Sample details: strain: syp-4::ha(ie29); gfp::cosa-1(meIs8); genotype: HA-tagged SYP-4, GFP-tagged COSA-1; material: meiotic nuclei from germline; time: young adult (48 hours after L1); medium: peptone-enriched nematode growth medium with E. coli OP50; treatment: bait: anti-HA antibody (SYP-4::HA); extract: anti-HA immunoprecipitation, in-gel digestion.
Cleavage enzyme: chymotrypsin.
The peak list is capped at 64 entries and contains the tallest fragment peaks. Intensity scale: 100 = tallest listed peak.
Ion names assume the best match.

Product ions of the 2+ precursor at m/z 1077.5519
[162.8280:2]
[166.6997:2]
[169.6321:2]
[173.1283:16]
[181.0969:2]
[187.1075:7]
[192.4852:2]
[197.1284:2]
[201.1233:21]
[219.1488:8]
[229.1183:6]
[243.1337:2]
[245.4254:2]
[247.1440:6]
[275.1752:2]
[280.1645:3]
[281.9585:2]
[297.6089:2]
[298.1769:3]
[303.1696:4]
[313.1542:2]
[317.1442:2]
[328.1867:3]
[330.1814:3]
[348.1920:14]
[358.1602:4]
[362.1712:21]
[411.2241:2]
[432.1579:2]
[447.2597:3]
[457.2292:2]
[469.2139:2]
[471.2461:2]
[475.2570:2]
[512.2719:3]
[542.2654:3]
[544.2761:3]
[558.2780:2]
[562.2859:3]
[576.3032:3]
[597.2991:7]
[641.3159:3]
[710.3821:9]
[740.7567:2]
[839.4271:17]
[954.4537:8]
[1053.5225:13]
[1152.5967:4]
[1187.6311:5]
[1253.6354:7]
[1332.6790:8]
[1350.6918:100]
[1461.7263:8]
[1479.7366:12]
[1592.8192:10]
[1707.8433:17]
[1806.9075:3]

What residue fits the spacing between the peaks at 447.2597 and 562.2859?
Observed difference: 115.0262. Matching residue: aspartate (D). Residue mass: 115.0269.

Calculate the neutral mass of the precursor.
The expression (m/z − 1.00728) × 2 evaluates to 2153.089 Da.

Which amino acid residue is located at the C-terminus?
Tyrosine, i.e. Y.

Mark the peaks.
{"173.13": "a2", "201.12": "b2", "219.15": "int(FV-28)", "229.12": "int(DL)", "243.13": "int(LE)", "247.14": "int(FV)", "280.16": "int(PTV-18)", "298.18": "int(PTV)", "328.19": "int(VDL)", "330.18": "b3-18", "348.19": "b3", "358.16": "int(DLE)", "362.17": "int(FVD)", "447.26": "b4", "457.23": "int(VDLE)", "475.26": "int(IFVD)", "512.27": "int(PTVVD)", "544.28": "b5-18", "562.29": "b5", "597.30": "y5", "641.32": "int(PTVVDE)", "710.38": "y6", "839.43": "y7", "954.45": "y8", "1053.52": "y9", "1152.60": "y10", "1253.64": "y11", "1332.68": "y12-18", "1350.69": "y12", "1461.73": "y13-18", "1479.74": "y13", "1592.82": "y14", "1707.84": "y15", "1806.91": "y16"}

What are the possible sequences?
SIFVDLEPTVVDEIRTGTY
ID confidence: confident